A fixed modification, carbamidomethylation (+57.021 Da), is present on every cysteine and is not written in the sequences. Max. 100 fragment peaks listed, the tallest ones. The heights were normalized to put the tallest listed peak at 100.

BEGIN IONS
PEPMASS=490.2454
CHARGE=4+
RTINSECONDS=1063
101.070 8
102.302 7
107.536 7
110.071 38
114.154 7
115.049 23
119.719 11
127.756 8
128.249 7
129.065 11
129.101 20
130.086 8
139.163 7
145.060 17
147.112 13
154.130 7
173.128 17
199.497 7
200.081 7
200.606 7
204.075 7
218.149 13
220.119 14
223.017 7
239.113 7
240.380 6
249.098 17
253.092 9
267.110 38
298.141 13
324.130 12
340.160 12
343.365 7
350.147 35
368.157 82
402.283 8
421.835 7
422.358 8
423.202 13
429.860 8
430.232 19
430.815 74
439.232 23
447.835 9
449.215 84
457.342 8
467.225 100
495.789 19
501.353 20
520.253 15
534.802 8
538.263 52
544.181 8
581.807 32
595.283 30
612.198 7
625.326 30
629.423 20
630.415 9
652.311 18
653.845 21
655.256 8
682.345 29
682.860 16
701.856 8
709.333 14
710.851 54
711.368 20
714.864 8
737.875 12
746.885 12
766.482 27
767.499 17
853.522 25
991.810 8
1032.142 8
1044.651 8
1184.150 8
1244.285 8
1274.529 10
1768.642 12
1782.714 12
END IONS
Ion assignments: 101.07 imm(Q) | 110.07 imm(H) | 115.05 GG internal | 129.07 AG internal | 129.10 y1-H2O+ | 130.09 y1-NH3+ | 145.06 GS internal | 147.11 y1+ | 239.11 a2+ | 249.10 b2-H2O+ | 253.09 DH internal | 267.11 b2+ | 298.14 b6++ | 340.16 a3+ | 350.15 b3-H2O+ | 368.16 b3+ | 402.28 y3+ | 439.23 a4+ | 449.22 b4-H2O+ | 467.23 b4+ | 495.79 y8++ | 501.35 y4+ | 520.25 b5-H2O+ | 538.26 b5+ | 581.81 y10++ | 595.28 b6+ | 625.33 y11++ | 652.31 b7+ | 653.85 y12++ | 682.35 y13++ | 701.86 y14-H2O++ | 709.33 b8+ | 710.85 y14++ | 766.48 y6+
Interpretation: [Acetyl]-SHTVAGGGSGDHSHQVRVK
Probability correct: 99%
Modifications: acetylation on the N-terminus
Calculated mass: 1956.9514 Da
Error: +0.5 ppm
Intensity explained: 63%
Species: Homo sapiens
Residues the ladder does not order: S1-H2, G10-D11, H12-S13, H14-Q15, R17-V18

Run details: Taxon: Homo sapiens. Fragmentation: HCD.